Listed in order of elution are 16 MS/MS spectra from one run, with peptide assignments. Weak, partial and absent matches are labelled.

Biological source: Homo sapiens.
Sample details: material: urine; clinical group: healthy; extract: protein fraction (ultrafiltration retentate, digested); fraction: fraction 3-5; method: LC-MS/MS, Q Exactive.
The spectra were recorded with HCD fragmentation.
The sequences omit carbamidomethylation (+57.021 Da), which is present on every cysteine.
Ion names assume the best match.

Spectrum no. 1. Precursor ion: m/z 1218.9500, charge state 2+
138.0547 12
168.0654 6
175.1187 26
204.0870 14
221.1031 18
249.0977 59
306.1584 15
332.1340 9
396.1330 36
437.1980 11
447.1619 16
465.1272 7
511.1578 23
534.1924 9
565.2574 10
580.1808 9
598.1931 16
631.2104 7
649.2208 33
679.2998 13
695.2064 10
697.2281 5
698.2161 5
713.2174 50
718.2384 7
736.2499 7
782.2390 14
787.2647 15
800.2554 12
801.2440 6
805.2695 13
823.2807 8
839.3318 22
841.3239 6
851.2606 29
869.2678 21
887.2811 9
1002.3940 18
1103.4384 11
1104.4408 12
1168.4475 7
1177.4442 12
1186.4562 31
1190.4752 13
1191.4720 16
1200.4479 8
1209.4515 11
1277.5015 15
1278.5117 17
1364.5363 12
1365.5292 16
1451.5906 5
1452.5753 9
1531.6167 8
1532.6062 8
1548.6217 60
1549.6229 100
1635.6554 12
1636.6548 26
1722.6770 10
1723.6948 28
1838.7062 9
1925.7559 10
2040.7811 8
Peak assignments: 175.1187 is y1, 306.1584 is y2, 437.1980 is y3, 565.2574 is y4, 1104.4408 is y8, 1191.4720 is y9, 1278.5117 is y10, 1365.5292 is y11, 1452.5753 is y12, 1549.6229 is y13, 1636.6548 is y14, 1723.6948 is y15, 1838.7062 is y16, 1925.7559 is y17, 2040.7811 is y18, 823.2807 is y6-NH3, 1531.6167 is y13-H2O, 1532.6062 is y13-NH3, 249.0977 is b2-NH3, 697.2281 is b6-NH3
Sequence: QHMDSDSSPSSSSTYCN[Deamidated]QMMR
Certainty: 80%
Next best: QHMDSDSSPSSSSTYCNQ[Deamidated]MMR, probability 5%

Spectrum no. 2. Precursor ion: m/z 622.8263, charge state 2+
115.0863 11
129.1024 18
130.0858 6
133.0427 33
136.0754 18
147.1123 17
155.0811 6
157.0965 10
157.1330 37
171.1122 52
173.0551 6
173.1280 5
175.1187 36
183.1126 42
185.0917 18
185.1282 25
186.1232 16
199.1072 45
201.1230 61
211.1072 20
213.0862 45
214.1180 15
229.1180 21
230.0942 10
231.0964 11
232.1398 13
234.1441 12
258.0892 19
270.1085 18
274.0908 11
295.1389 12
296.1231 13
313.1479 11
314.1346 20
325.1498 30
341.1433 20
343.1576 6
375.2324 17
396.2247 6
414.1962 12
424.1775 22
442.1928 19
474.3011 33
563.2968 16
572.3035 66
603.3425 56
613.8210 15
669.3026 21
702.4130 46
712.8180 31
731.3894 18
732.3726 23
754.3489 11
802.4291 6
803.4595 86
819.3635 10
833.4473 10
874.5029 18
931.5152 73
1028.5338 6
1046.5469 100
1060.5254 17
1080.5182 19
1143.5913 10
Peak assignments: 175.1187 is y1, 375.2324 is y3, 474.3011 is y4, 603.3425 is y5, 702.4130 is y6, 803.4595 is y7, 874.5029 is y8, 931.5152 is y9, 1046.5469 is y10, 1143.5913 is y11, 572.3035 is y11++, 199.1072 is b2, 314.1346 is b3, 442.1928 is b5, 1028.5338 is y10-H2O, 563.2968 is y11-H2O++, 296.1231 is b3-H2O, 424.1775 is b5-H2O, 171.1122 is a2, 414.1962 is a5, 613.8210 is precursor-H2O++, 173.0551 is internal-DG, 173.1280 is internal-TV-CO, 183.1126 is internal-TV-H2O, 185.0917 is internal-PD-CO, 201.1230 is internal-TV, 211.1072 is internal-VE-H2O, 213.0862 is internal-PD, 229.1180 is internal-VE, 270.1085 is internal-PDG, 341.1433 is internal-PDGA
Sequence: TPDGATVEVTVR
Certainty: 99%
Next best: nothing close

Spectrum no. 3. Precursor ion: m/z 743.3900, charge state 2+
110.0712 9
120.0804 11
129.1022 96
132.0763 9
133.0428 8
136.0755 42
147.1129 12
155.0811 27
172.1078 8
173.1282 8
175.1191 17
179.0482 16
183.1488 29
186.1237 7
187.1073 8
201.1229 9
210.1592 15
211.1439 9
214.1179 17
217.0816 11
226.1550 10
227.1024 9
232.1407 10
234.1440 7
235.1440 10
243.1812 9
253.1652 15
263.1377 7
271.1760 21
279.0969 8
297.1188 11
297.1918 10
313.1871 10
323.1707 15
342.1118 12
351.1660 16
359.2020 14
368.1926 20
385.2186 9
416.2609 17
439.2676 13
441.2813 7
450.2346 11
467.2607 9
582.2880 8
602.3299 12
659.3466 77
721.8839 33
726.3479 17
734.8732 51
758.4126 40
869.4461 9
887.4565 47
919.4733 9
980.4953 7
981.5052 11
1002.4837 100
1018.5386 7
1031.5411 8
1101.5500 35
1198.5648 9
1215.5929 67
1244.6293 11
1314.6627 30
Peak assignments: 175.1191 is y1, 232.1407 is y2, 416.2609 is y4, 602.3299 is y6, 659.3466 is y7, 758.4126 is y8, 887.4565 is y9, 1002.4837 is y10, 1101.5500 is y11, 1215.5929 is y12, 1314.6627 is y13, 172.1078 is b1, 271.1760 is b2, 385.2186 is b3, 869.4461 is y9-H2O, 1198.5648 is y12-NH3, 253.1652 is b2-H2O, 368.1926 is b3-NH3, 467.2607 is b4-NH3, 582.2880 is b5-NH3, 243.1812 is a2, 734.8732 is precursor-NH3++, 186.1237 is internal-VN-CO, 214.1179 is internal-VN, 313.1871 is internal-VNV
Sequence: [Carbamyl]-KVNVDEVGGEALGR
Certainty: 99%
Next best: nothing close

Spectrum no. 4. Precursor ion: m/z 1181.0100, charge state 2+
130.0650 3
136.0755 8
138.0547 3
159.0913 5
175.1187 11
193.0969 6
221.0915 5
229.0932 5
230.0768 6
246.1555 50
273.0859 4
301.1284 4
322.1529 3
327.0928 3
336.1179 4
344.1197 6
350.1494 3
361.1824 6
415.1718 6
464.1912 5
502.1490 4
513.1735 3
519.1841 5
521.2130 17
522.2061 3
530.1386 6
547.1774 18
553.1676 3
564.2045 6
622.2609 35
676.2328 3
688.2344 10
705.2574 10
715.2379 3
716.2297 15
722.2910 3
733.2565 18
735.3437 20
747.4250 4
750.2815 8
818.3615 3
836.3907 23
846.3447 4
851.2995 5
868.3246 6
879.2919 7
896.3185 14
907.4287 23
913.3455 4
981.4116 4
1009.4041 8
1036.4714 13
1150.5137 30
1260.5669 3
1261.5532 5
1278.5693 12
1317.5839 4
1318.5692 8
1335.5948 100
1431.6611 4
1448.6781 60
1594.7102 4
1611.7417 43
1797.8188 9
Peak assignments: 175.1187 is y1, 246.1555 is y2, 361.1824 is y3, 521.2130 is y4, 622.2609 is y5, 735.3437 is y6, 836.3907 is y7, 907.4287 is y8, 1036.4714 is y9, 1150.5137 is y10, 1278.5693 is y11, 1335.5948 is y12, 1448.6781 is y13, 1611.7417 is y14, 1797.8188 is y15, 221.0915 is b2, 336.1179 is b3, 564.2045 is b5, 750.2815 is b6, 913.3455 is b7, 1260.5669 is y11-H2O, 1261.5532 is y11-NH3, 1317.5839 is y12-H2O, 1318.5692 is y12-NH3, 1431.6611 is y13-NH3, 1594.7102 is y14-NH3, 547.1774 is b5-NH3, 733.2565 is b6-NH3, 896.3185 is b7-NH3, 1009.4041 is b8-NH3, 193.0969 is a2, 722.2910 is a6, 229.0932 is internal-NN, 230.0768 is internal-DN, 301.1284 is internal-NW, 322.1529 is internal-WY-CO, 344.1197 is internal-DNN, 350.1494 is internal-WY, 415.1718 is internal-NNW, 464.1912 is internal-NWY, 136.0755 is imm. Y, 159.0913 is imm. W
Sequence: GYDNNWYLGQNEATLTCDAR
Certainty: 99%
Next best: nothing close

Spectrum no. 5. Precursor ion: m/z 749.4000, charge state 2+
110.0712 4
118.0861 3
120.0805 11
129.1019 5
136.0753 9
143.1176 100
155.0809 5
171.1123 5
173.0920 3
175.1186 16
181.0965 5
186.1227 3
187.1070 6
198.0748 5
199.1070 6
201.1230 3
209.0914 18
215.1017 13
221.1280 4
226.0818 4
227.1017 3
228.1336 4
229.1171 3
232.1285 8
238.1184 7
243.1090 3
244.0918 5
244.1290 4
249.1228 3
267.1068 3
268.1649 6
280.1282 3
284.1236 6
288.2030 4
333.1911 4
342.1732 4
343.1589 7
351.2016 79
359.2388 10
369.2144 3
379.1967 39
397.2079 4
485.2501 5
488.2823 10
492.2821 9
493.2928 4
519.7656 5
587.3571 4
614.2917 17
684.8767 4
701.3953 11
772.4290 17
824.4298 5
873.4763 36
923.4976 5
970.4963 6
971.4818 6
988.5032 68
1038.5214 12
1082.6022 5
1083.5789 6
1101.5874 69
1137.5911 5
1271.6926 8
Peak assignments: 175.1186 is y1, 288.2030 is y2, 359.2388 is y3, 488.2823 is y4, 701.3953 is y6, 772.4290 is y7, 873.4763 is y8, 988.5032 is y9, 1101.5874 is y10, 1271.6926 is y12, 684.8767 is y13++, 227.1017 is b2, 284.1236 is b3, 397.2079 is b4, 970.4963 is y9-H2O, 971.4818 is y9-NH3, 1083.5789 is y10-H2O, 209.0914 is b2-H2O, 379.1967 is b4-H2O, 492.2821 is b5-H2O, 199.1070 is a2, 369.2144 is a4, 143.1176 is internal-GI-CO, 155.0809 is internal-PG, 171.1123 is internal-GI, 173.0920 is internal-TA, 201.1230 is internal-LD-CO, 229.1171 is internal-LD, 268.1649 is internal-PGI, 343.1589 is internal-NVE
Sequence: EPGILDTANVEALR
Certainty: 99%
Next best: nothing close

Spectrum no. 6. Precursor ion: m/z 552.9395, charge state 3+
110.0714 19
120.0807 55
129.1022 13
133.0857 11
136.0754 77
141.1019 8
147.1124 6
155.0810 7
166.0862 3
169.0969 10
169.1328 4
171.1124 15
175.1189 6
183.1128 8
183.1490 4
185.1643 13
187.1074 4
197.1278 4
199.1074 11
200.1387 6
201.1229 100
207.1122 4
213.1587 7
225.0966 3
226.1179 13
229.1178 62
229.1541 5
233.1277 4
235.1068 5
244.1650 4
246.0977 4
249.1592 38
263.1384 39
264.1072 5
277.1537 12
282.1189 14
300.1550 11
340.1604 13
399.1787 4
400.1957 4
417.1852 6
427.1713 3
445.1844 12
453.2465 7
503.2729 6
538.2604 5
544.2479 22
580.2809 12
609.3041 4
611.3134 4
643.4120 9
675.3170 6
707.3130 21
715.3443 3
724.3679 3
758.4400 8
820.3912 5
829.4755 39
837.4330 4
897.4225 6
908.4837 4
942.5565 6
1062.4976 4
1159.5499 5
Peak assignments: 166.0862 is y1, 263.1384 is y2, 400.1957 is y3, 544.2479 is y5, 707.3130 is y6, 820.3912 is y7, 1062.4976 is y10, 1159.5499 is y11, 580.2809 is y11++, 229.1178 is b2, 300.1550 is b3, 201.1229 is a2, 141.1019 is internal-AP-CO, 155.0810 is internal-PG, 169.0969 is internal-AP, 171.1124 is internal-PT-CO, 199.1074 is internal-PT, 225.0966 is internal-SH, 226.1179 is internal-PGA, 249.1592 is internal-LY-CO, 264.1072 is internal-GSH-H2O, 277.1537 is internal-LY, 282.1189 is internal-GSH, 340.1604 is internal-PGAN, 445.1844 is internal-YGSH, 453.2465 is internal-PGANL, 538.2604 is internal-PTPGAN, 110.0714 is imm. H, 120.0807 is imm. F, 136.0754 is imm. Y
Sequence: DLAPTPGANLYGSHPF
Certainty: 99%
Next best: nothing close

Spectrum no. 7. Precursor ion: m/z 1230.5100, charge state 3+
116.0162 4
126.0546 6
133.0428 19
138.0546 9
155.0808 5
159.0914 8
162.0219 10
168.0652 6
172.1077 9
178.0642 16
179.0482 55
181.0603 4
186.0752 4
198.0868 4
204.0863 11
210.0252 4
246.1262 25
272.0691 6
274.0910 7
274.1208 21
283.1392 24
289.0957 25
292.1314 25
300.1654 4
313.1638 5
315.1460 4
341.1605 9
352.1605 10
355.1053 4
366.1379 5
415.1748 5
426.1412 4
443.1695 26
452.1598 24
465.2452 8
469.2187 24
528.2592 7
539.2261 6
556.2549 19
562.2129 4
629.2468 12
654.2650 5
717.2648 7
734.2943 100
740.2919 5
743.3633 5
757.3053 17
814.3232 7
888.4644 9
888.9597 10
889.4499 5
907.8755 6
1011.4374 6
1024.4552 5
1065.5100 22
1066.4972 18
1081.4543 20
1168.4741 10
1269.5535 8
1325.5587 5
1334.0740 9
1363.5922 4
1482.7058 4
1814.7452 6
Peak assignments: 179.0482 is y1, 292.1314 is y2, 452.1598 is y3, 734.2943 is y6, 1814.7452 is y16, 907.8755 is y16++, 289.0957 is b2, 443.1695 is b4, 629.2468 is b5, 757.3053 is b6, 814.3232 is b7, 1024.4552 is b9, 274.1208 is y2-H2O, 562.2129 is y4-H2O, 717.2648 is y6-NH3, 272.0691 is b2-NH3, 426.1412 is b4-NH3, 133.0428 is a1, 415.1748 is a4, 155.0808 is internal-PG, 283.1392 is internal-QPG, 315.1460 is internal-WQ, 341.1605 is internal-PGW, 469.2187 is internal-QPGW, 556.2549 is internal-PGQCI, 159.0914 is imm. W
Sequence: CQPGWQGPLCDQCVTSPGCLHGLCGEPGQCIC selected as M+1
Certainty: 90%
Next best: nothing close

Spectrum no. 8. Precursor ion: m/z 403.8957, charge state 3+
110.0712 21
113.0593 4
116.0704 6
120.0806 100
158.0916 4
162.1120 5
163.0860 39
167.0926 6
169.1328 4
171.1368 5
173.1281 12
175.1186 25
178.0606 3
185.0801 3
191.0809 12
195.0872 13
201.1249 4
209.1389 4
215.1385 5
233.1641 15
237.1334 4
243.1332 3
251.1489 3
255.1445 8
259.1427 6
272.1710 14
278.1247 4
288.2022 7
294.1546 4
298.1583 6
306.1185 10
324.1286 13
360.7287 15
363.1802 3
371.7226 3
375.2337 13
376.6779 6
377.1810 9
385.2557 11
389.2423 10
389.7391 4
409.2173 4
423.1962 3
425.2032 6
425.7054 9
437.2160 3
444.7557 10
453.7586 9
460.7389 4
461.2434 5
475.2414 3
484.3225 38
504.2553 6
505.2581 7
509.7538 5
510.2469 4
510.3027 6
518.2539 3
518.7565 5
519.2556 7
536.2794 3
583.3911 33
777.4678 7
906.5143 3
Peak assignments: 175.1186 is y1, 272.1710 is y2, 385.2557 is y3, 484.3225 is y4, 583.3911 is y5, 360.7287 is y6++, 777.4678 is y7, 389.2423 is y7++, 906.5143 is y8, 453.7586 is y8++, 510.3027 is y9++, 191.0809 is b1, 158.0916 is y1-NH3, 255.1445 is y2-NH3, 444.7557 is y8-H2O++, 163.0860 is a1, 167.0926 is internal-GH-CO, 195.0872 is internal-GH, 209.1389 is internal-HV-CO, 215.1385 is internal-IE-CO, 237.1334 is internal-HV, 243.1332 is internal-IE, 294.1546 is internal-GHV, 306.1185 is internal-EGH-H2O, 324.1286 is internal-EGH, 423.1962 is internal-EGHV, 437.2160 is internal-IEGH, 110.0712 is imm. H, 120.0806 is imm. F
Sequence: [Carbamyl]-FIEGHVVIPR
Certainty: 99%
Next best: nothing close

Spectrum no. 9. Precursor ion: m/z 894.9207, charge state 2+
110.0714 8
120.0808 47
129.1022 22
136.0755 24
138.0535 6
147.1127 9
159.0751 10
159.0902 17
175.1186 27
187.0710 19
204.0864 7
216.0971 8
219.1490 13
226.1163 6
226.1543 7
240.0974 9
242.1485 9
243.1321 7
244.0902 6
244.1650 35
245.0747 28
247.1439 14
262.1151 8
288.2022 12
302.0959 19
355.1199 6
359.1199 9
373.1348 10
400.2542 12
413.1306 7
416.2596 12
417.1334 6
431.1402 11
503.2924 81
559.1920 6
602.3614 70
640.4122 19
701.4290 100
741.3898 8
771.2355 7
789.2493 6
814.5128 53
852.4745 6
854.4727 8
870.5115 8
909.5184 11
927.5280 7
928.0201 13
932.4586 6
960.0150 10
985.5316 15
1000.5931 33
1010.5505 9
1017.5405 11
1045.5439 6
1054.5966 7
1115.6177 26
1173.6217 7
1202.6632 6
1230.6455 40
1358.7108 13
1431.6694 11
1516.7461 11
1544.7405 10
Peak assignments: 175.1186 is y1, 288.2022 is y2, 416.2596 is y3, 503.2924 is y4, 602.3614 is y5, 701.4290 is y6, 814.5128 is y7, 1000.5931 is y8, 1115.6177 is y9, 1230.6455 is y10, 1358.7108 is y11, 187.0710 is b2, 302.0959 is b3, 431.1402 is b4, 789.2493 is b7, 413.1306 is b4-H2O, 771.2355 is b7-H2O, 159.0751 is a2, 216.0971 is internal-SQ, 242.1485 is internal-QL, 244.0902 is internal-QD, 245.0747 is internal-ED, 359.1199 is internal-QDD, 373.1348 is internal-DEQ, 159.0902 is imm. W
Sequence: GEDEQDDWIVVSQLR
Certainty: 99%
Next best: nothing close

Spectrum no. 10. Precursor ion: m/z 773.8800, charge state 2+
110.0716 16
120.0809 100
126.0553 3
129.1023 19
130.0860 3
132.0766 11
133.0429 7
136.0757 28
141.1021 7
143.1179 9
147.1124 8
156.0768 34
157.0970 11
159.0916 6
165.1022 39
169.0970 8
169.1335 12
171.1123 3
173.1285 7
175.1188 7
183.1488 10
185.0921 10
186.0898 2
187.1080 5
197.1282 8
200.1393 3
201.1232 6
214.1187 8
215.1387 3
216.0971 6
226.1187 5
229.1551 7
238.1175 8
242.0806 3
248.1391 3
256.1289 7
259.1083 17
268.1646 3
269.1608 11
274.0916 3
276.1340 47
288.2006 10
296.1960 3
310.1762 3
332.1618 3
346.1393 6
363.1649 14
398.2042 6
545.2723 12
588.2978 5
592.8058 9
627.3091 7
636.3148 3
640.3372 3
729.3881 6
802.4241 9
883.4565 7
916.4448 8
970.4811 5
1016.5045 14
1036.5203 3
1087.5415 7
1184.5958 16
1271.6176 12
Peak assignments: 156.0768 is y1, 269.1608 is y2, 398.2042 is y3, 545.2723 is y4, 729.3881 is y6, 1016.5045 is y9, 1087.5415 is y10, 1184.5958 is y11, 592.8058 is y11++, 1271.6176 is y12, 636.3148 is y12++, 276.1340 is b2, 363.1649 is b3, 627.3091 is y12-H2O++, 259.1083 is b2-NH3, 346.1393 is b3-NH3, 248.1391 is a2, 141.1021 is internal-PA-CO, 157.0970 is internal-SP-CO, 169.0970 is internal-PA, 185.0921 is internal-SP, 216.0971 is internal-QS, 226.1187 is internal-PAG, 238.1175 is internal-SPA-H2O, 256.1289 is internal-SPA, 110.0716 is imm. H, 120.0809 is imm. F
Sequence: FQSPAGTEALFELH
Certainty: 99%
Next best: nothing close

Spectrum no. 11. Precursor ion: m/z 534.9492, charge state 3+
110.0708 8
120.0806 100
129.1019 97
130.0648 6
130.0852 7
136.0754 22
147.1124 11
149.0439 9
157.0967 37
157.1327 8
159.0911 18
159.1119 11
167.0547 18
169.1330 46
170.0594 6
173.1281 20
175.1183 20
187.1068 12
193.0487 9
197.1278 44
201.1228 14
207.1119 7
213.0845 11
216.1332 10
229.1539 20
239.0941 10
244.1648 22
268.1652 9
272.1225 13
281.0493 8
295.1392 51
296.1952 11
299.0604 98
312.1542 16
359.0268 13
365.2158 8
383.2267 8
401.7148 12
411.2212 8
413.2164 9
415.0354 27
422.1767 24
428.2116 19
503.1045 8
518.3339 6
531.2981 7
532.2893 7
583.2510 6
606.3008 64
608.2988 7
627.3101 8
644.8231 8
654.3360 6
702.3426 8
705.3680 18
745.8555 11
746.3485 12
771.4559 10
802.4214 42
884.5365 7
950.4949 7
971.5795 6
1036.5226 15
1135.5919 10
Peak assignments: 175.1183 is y1, 422.1767 is y3, 606.3008 is y5, 705.3680 is y6, 802.4214 is y7, 401.7148 is y7++, 1036.5226 is y9, 1135.5919 is y10, 157.0967 is b2, 272.1225 is b3, 295.1392 is y5-NH3++, 129.1019 is a2, 159.1119 is internal-VS-CO, 169.1330 is internal-PV-CO, 173.1281 is internal-LS-CO, 187.1068 is internal-VS, 197.1278 is internal-PV, 201.1228 is internal-LS, 213.0845 is internal-DP, 268.1652 is internal-PVA, 296.1952 is internal-PVV, 312.1542 is internal-VDP, 383.2267 is internal-PVVS, 411.2212 is internal-VDPV, 120.0806 is imm. F
Sequence: GVDPVVSFPVALSCR
Certainty: 99%
Next best: nothing close

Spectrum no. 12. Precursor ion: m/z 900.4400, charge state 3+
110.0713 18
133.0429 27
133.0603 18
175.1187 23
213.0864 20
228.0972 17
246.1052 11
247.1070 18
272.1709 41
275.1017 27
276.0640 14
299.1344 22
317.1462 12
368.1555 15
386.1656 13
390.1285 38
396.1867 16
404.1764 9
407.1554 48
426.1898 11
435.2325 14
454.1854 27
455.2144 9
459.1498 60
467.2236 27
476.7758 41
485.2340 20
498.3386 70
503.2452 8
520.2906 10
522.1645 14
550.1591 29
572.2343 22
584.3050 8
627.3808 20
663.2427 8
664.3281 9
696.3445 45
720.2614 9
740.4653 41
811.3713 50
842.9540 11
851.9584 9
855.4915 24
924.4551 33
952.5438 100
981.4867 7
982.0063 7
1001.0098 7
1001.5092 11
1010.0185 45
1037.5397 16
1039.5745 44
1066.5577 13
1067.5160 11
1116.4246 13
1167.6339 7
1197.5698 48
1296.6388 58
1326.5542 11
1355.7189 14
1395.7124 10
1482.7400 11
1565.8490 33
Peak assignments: 175.1187 is y1, 498.3386 is y4, 627.3808 is y5, 740.4653 is y6, 855.4915 is y7, 952.5438 is y8, 476.7758 is y8++, 1039.5745 is y9, 520.2906 is y9++, 1167.6339 is y10, 1355.7189 is y12, 1565.8490 is y14, 851.9584 is y15++, 1010.0185 is y18++, 1066.5577 is y19++, 407.1554 is b3, 842.9540 is y15-H2O++, 1001.0098 is y18-H2O++, 1001.5092 is y18-NH3++, 275.1017 is b2-NH3, 390.1285 is b3-NH3, 550.1591 is b4-NH3, 663.2427 is b5-NH3, 720.2614 is b6-NH3, 1116.4246 is b9-NH3, 1326.5542 is b11-NH3, 213.0864 is internal-PD, 276.0640 is internal-DC, 299.1344 is internal-STQ-H2O, 317.1462 is internal-STQ, 404.1764 is internal-STQS, 435.2325 is internal-HPIS, 454.1854 is internal-GCVH, 455.2144 is internal-PDLE, 110.0713 is imm. H, 133.0429 is imm. C(cam)
Sequence: QYDCLGCVHPISTQSPDLEPILR selected as M+1
Certainty: 90%
Next best: nothing close

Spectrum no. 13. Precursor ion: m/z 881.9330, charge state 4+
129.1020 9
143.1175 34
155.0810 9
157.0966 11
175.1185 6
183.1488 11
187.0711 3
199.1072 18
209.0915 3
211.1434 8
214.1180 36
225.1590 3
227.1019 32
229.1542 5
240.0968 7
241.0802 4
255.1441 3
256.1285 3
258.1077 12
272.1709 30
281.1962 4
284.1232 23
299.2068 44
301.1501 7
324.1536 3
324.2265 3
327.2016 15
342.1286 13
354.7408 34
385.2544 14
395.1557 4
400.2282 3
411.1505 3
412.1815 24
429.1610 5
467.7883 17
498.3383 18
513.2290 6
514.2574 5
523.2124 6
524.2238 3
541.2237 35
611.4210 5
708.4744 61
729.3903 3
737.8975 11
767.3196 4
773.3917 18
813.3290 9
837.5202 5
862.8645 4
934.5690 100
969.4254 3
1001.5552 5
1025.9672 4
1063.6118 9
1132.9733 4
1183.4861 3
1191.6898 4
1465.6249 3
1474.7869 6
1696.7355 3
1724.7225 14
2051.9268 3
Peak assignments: 175.1185 is y1, 272.1709 is y2, 385.2544 is y3, 498.3383 is y4, 611.4210 is y5, 708.4744 is y6, 354.7408 is y6++, 837.5202 is y7, 934.5690 is y8, 467.7883 is y8++, 1063.6118 is y9, 1474.7869 is y13, 737.8975 is y13++, 157.0966 is b2, 214.1180 is b3, 327.2016 is b4, 1025.9672 is b19++, 255.1441 is y2-NH3, 729.3903 is y13-NH3++, 129.1020 is a2, 299.2068 is a4, 155.0810 is internal-PG, 183.1488 is internal-IP-CO, 187.0711 is internal-AD, 199.1072 is internal-PE-CO, 209.0915 is internal-PE-H2O, 211.1434 is internal-IP, 227.1019 is internal-PE, 240.0968 is internal-EQ-H2O, 258.1077 is internal-EQ, 284.1232 is internal-PGE, 324.1536 is internal-PEP, 324.2265 is internal-PIL, 342.1286 is internal-PED, 412.1815 is internal-PGEQ, 429.1610 is internal-PEDS, 541.2237 is internal-PGEQE
Sequence: GVGIPEDSIFTM[Oxidation]ADRGECVPGEQEPEPILIPR
Certainty: 90%
Next best: nothing close

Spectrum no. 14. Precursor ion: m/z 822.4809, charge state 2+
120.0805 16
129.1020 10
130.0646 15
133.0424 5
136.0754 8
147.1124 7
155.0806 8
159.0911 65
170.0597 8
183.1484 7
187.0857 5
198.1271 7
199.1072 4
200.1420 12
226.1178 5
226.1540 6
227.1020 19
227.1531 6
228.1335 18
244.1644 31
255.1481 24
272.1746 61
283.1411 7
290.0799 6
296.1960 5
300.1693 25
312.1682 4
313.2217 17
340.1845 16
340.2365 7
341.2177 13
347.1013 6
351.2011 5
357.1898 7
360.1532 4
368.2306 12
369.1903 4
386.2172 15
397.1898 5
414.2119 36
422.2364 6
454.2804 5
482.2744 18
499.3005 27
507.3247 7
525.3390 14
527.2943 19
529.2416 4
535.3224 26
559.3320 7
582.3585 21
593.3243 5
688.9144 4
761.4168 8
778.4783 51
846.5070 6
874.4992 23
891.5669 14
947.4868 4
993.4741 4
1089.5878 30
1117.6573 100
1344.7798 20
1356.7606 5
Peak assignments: 147.1124 is y1, 244.1644 is y2, 525.3390 is y5, 582.3585 is y6, 778.4783 is y8, 891.5669 is y9, 1117.6573 is y11, 559.3320 is y11++, 1344.7798 is y14, 300.1693 is b2, 357.1898 is b3, 414.2119 is b4, 527.2943 is b5, 129.1020 is y1-H2O, 226.1540 is y2-H2O, 272.1746 is a2, 386.2172 is a4, 499.3005 is a5, 155.0806 is internal-GP, 199.1072 is internal-PE-CO, 226.1178 is internal-GPA, 227.1020 is internal-PE, 228.1335 is internal-LGG, 340.1845 is internal-LPE, 341.2177 is internal-LGGL, 351.2011 is internal-PVGP, 422.2364 is internal-PVGPA, 535.3224 is internal-PVGPAL, 593.3243 is internal-PELPVG, 159.0911 is imm. W
Sequence: WLGGLPELPVGPALPK
Certainty: 99%
Next best: nothing close

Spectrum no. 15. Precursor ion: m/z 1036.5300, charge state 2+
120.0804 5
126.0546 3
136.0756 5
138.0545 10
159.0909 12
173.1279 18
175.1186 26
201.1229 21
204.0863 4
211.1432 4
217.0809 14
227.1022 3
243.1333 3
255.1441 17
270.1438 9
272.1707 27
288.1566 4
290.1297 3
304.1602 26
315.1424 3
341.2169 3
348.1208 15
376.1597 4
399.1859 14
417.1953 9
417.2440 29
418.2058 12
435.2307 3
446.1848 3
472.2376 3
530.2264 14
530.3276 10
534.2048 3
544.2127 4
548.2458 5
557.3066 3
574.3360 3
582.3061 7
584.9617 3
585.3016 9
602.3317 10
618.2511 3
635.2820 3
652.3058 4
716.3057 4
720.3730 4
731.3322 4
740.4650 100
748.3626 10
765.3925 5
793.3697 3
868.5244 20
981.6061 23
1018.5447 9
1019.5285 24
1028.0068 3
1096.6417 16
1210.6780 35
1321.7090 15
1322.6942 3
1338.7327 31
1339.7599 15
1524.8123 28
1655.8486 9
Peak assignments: 175.1186 is y1, 304.1602 is y2, 417.2440 is y3, 530.3276 is y4, 740.4650 is y6, 868.5244 is y7, 981.6061 is y8, 1096.6417 is y9, 1210.6780 is y10, 1338.7327 is y11, 1524.8123 is y12, 1655.8486 is y13, 201.1229 is b2, 288.1566 is b3, 417.1953 is b4, 1321.7090 is y11-NH3, 270.1438 is b3-H2O, 399.1859 is b4-H2O, 530.2264 is b5-H2O, 716.3057 is b6-H2O, 173.1279 is a2, 1028.0068 is precursor-NH3++, 211.1432 is internal-PL, 217.0809 is internal-SE, 243.1333 is internal-IE, 315.1424 is internal-WQ, 348.1208 is internal-SEM, 446.1848 is internal-MWQ, 544.2127 is internal-WQND, 159.0909 is imm. W
Sequence: SISEMWQNDLQPLLIER
Certainty: 99%
Next best: nothing close

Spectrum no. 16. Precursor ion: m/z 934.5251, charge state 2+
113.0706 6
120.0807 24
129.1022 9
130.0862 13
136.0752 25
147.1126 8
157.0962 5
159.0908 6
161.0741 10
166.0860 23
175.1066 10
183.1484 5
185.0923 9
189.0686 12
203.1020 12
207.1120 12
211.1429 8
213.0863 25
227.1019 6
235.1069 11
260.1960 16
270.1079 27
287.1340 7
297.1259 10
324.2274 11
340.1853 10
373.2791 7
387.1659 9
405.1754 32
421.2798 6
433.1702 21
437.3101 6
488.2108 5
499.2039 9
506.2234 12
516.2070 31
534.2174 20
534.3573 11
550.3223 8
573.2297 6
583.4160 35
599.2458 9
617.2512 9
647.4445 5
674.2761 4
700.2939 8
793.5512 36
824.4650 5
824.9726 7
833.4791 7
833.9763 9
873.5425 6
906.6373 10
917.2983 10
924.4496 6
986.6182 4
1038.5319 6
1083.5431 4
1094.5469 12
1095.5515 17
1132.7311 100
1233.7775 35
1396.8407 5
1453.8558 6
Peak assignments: 147.1126 is y1, 260.1960 is y2, 373.2791 is y3, 583.4160 is y5, 793.5512 is y7, 906.6373 is y8, 1132.7311 is y10, 1233.7775 is y11, 1396.8407 is y12, 1453.8558 is y13, 833.4791 is y15++, 203.1020 is b2, 129.1022 is y1-H2O, 130.0862 is y1-NH3, 824.4650 is y15-H2O++, 185.0923 is b2-H2O, 617.2512 is b6-H2O, 175.1066 is a2, 183.1484 is internal-LP-CO, 211.1429 is internal-LP, 213.0863 is internal-PD, 227.1019 is internal-PE, 270.1079 is internal-PDG, 324.2274 is internal-LPL, 340.1853 is internal-PEL, 421.2798 is internal-LPLP, 433.1702 is internal-PDGY, 437.3101 is internal-LPLI, 534.2174 is internal-PDGYT, 550.3223 is internal-PELPL, 647.4445 is internal-PLPLII, 136.0752 is imm. Y, 824.9726 is y15-H2O++ M+1, 833.9763 is y15++ M+1
Sequence: TTPDGYTPELPLPLIIK
Certainty: 99%
Next best: nothing close